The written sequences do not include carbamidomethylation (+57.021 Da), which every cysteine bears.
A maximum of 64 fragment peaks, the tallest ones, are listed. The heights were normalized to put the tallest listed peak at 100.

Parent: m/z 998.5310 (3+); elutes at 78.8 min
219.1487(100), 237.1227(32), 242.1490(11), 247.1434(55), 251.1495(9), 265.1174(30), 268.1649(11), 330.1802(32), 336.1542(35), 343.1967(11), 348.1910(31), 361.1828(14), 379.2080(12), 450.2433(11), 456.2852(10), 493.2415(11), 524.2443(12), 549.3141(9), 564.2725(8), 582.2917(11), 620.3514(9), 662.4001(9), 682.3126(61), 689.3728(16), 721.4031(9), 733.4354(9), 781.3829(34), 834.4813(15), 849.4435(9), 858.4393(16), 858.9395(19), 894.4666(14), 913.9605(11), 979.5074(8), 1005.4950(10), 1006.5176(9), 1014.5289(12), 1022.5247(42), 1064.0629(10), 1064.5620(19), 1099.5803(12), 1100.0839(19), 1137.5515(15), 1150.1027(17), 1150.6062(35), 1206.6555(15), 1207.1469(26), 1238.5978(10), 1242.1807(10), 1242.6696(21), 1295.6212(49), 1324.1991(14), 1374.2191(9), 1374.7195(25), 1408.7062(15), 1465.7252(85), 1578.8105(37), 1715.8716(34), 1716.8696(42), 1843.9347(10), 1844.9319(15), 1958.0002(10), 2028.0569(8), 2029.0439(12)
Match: FVTYALTAVALQHLGLGTDQLVGTYGER
Est. probability: 99%
Modified residues: none; Molecular formula: C136H213N35O41; Mass error: +1.8 ppm; Intensity explained: 87%; Bonds covered: 21 of 27; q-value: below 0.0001; Source protein: Uncharacterized protein (PHATR_46929, B5Y488)
Fragment ions: {"y3": 361.1828, "y4": 524.2443, "y6": 682.3126, "y7": 781.3829, "y8": 894.4666, "y9": 1022.5247, "y10": 1137.5515, "y11": 1238.5978, "y12": 1295.6212, "y13": 1408.7062, "y14": 1465.7252, "y15": 1578.8105, "y16": 1715.8716, "y16^2": 858.4393, "y17": 1843.9347, "y19": 2028.0569, "y19^2": 1014.5289, "y20^2": 1064.0629, "y21^2": 1099.5803, "y22^2": 1150.1027, "y23^2": 1206.6555, "y26^2": 1374.2191, "b2": 247.1434, "b3": 348.1910, "b5": 582.2917, "y9-NH3": 1005.4950, "y17-NH3^2": 913.9605, "b3-H2O": 330.1802, "b4-H2O": 493.2415, "b8-H2O": 849.4435, "a2": 219.1487, "TY-CO internal": 237.1227, "LQ internal": 242.1490, "HL internal": 251.1495, "TY internal": 265.1174, "TYA internal": 336.1542, "TAVA internal": 343.1967, "LQH internal": 379.2080, "ALQH internal": 450.2433, "y16^2 iso1": 858.9395, "y20^2 iso1": 1064.5620, "y21^2 iso1": 1100.0839, "y22^2 iso1": 1150.6062, "y23^2 iso1": 1207.1469, "y26^2 iso1": 1374.7195, "y16 iso1": 1716.8696, "y17 iso1": 1844.9319, "y19 iso1": 2029.0439}

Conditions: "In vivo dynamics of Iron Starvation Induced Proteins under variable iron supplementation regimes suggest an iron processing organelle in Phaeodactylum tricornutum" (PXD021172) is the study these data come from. Sample species: Phaeodactylum tricornutum. Experimental condition: material: cells. Proteins were digested with trypsin. Spectra were acquired on Q Exactive Plus.